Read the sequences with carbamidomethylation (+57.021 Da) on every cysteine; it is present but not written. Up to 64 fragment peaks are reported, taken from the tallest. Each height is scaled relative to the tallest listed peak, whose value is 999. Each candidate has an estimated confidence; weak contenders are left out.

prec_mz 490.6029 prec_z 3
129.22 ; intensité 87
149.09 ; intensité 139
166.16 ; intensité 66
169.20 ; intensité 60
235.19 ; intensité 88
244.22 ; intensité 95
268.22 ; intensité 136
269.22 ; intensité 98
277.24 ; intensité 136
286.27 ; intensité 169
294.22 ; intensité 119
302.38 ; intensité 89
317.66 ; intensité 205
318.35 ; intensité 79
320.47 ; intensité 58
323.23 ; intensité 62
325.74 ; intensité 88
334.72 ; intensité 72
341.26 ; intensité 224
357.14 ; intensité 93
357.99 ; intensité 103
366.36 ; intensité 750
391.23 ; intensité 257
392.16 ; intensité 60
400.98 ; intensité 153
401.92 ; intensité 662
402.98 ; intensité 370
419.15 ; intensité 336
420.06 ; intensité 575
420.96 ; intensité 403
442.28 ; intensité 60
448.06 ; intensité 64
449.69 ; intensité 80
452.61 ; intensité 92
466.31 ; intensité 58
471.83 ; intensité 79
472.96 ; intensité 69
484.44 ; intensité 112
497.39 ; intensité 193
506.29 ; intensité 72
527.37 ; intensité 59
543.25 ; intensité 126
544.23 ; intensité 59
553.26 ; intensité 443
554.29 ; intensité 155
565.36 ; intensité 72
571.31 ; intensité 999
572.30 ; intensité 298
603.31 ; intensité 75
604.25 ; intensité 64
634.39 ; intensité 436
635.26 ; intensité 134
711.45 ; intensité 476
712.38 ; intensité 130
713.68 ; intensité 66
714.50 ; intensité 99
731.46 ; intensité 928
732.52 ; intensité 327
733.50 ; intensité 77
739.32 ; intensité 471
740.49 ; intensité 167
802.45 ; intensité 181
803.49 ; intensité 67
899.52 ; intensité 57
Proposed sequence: ERPTSPAPHRPPK
Estimated confidence: 99%
Lower-ranked matches: none
Molecular formula: C64H104N22O18 | Mass error: -2.1 ppm | Cleavages seen: 7 of 12 | Organism: Homo sapiens | Neutral mass: 1468.787 Da | Stretches of unproven order: E1-S5, P12-K13
Peaks accounted for: 129.22 y1-H2O; 244.22 y2; 268.22 b2-H2O or y7^3; 286.27 b2 or b5^2; 323.23 y3-H2O; 325.74 b6-H2O^2; 334.72 b6^2; 341.26 y3; 366.36 y6^2; 401.92 y7^2; 419.15 b8^2; 466.31 b4-H2O; 497.39 y4; 553.26 b5-H2O; 565.36 b10^2; 571.31 b5; 572.30 b5 M+1; 634.39 y5; 635.26 y5 M+1; 731.46 y6; 732.52 y6 M+1; 739.32 b7; 740.49 b7 M+1; 802.45 y7; 803.49 y7 M+1; 899.52 y8

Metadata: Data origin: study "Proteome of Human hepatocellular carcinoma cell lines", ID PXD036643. Sample organism: Homo sapiens. Digestion of the proteins employed trypsin. Mass spectrometer Q Exactive HF, fragmentation HCD. Expect fragment mass errors of up to 0.5 m/z.